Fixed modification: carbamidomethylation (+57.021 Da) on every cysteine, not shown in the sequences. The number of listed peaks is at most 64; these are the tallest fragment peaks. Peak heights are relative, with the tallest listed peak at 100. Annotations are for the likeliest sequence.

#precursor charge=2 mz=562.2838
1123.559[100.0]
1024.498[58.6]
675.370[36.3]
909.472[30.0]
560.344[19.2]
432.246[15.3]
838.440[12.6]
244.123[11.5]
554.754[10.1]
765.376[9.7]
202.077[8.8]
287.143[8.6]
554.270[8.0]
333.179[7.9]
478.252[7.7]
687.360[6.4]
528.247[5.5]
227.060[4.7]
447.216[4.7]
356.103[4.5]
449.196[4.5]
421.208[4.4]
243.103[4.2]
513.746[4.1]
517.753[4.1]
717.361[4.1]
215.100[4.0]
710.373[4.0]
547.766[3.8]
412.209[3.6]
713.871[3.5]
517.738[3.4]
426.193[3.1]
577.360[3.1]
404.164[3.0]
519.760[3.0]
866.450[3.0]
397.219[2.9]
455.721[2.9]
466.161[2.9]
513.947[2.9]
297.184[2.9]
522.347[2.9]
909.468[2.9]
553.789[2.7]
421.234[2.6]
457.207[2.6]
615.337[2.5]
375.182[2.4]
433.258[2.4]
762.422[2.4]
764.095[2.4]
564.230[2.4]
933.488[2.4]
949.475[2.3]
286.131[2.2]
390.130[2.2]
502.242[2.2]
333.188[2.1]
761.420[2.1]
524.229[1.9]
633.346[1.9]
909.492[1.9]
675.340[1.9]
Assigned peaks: 333.188 = y3 +TGR; 432.246 = y4 +V; 560.344 = y5 +K; 675.370 = y6 +D; 838.440 = y7 +Y; 909.472 = y8 +A; 1024.498 = y9 +D; 215.100 = b2 +VD; 449.196 = b4 +AY; 564.230 = b5 +D; 949.475 = b9; 421.208 = a4; 1123.559 = precursor
Candidates, best first:
  VDAYDKVTGR [0.99]
PTMs: none | Formula: C48H78N14O17 | Explained intensity: 58% | Backbone bonds with an ion: 8 of 9 | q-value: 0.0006

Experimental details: The digesting enzyme was trypsin.